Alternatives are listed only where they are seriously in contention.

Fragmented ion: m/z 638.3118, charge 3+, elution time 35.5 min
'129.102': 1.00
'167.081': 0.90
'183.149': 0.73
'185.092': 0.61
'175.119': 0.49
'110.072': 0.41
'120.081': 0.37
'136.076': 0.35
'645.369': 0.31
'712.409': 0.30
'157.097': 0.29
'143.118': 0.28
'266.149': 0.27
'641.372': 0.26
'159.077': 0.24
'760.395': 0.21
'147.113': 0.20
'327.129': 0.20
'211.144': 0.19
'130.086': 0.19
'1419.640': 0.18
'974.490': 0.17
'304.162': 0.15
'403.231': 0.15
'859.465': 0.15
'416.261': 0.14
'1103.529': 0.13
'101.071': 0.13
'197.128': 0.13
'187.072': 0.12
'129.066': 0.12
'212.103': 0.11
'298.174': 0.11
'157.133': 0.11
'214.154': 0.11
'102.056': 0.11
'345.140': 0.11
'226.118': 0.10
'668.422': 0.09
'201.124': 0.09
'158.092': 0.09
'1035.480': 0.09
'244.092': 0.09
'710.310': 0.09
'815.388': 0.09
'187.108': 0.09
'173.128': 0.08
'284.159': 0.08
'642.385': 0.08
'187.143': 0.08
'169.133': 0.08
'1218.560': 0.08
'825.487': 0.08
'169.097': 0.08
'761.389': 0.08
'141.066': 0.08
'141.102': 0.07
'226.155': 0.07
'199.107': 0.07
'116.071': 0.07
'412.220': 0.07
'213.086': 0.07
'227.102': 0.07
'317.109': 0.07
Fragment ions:
y1 +R	175.119
y2 +E	304.162
y3 +V	403.231
y5 +NK	645.369
y6 +D	760.395
y7 +V	859.465
y8 +D	974.490
y9 +E	1103.529
y10 +D	1218.560
y12 +SN	1419.640
y14++ +PI	815.388
b2 +PS	185.092
b3 +V	284.159
y1-NH3	158.092
b2-H2O	167.081
b3-H2O	266.149
a2	157.097
int. PIS	298.174
int. SND	317.109
int. PISN	412.220
imm. E	102.056
Putative IDs: {"PSVPISNDEDVDNKVER": "almost certain, 99%"}
Chemical formula: C79H129N23O32
Bonds covered: 12 of 16
Protein match: Serine--tRNA ligase, cytoplasmic (SARS1, P49591)
Measured neutral mass: 1911.914 Da

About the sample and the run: The sample was prepared from Homo sapiens. Cells fractionated into secreted, cytoplasmic and nuclear proteins; cytoplasmic proteins digested for data-dependent bottom-up LC-MS/MS on a Q Exactive Orbitrap; MaxQuant label-free quantification. Conditions of this sample: strain: HUVEC (primary human umbilical vein endothelial cells); material: endothelial cells; extract: cytoplasmic protein fraction; treatment: untreated control; method: Q Exactive, data-dependent acquisition, label-free. How were the ions fragmented? By HCD.